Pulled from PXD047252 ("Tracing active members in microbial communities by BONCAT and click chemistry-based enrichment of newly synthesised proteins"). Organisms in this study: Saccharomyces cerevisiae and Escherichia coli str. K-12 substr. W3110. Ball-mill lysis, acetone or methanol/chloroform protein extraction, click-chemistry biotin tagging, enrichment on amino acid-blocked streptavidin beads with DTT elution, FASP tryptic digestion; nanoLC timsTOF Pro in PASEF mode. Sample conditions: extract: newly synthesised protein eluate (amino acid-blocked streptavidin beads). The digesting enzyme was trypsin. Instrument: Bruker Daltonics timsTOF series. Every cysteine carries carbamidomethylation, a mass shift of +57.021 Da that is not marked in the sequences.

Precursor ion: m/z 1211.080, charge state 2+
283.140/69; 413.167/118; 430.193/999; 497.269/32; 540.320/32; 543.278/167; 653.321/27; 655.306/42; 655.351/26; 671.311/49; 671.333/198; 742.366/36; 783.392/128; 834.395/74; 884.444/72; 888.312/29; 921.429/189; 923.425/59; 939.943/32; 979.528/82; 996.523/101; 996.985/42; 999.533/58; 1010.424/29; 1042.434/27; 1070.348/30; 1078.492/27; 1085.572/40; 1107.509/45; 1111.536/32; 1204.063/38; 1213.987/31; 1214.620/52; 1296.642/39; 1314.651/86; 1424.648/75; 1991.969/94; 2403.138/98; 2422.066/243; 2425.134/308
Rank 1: AALVNADQTLSETWSYQLPANE
Conf.: near certain
Formula: C106H161N27O38
Theoretical neutral mass: 2420.1496 Da
Intensity explained: 63%
Backbone bonds with an ion: 10 of 21
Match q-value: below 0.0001
Source protein: Glucans biosynthesis protein G (mdoG, P67556)
Location: 490-511
Species: Escherichia coli
Neutral mass: 2420.145 Da
Residues whose order the peaks leave open: A1-A6, D7-Q8, S11-T13, P19-E22
Ion assignments:
283.140/69 int PAN; 413.167/118 y_4-NH3; 430.193/999 y_4; 497.269/32 n/a; 540.320/32 b_6; 543.278/167 y_5; 653.321/27 y_6-H2O; 655.306/42 n/a; 655.351/26 n/a; 671.311/49 n/a; 671.333/198 y_6; 742.366/36 n/a; 783.392/128 b_8; 834.395/74 y_7; 884.444/72 b_9; 888.312/29 n/a; 921.429/189 y_8; 923.425/59 n/a; 939.943/32 n/a; 979.528/82 b_10-H2O; 996.523/101 n/a; 996.985/42 n/a; 999.533/58 n/a; 1010.424/29 n/a; 1042.434/27 n/a; 1070.348/30 n/a; 1078.492/27 n/a; 1085.572/40 n/a; 1107.509/45 y_9; 1111.536/32 n/a; 1204.063/38 n/a; 1213.987/31 n/a; 1214.620/52 n/a; 1296.642/39 b_13-H2O; 1314.651/86 b_13; 1424.648/75 y_12; 1991.969/94 b_18; 2403.138/98 n/a; 2422.066/243 n/a; 2425.134/308 n/a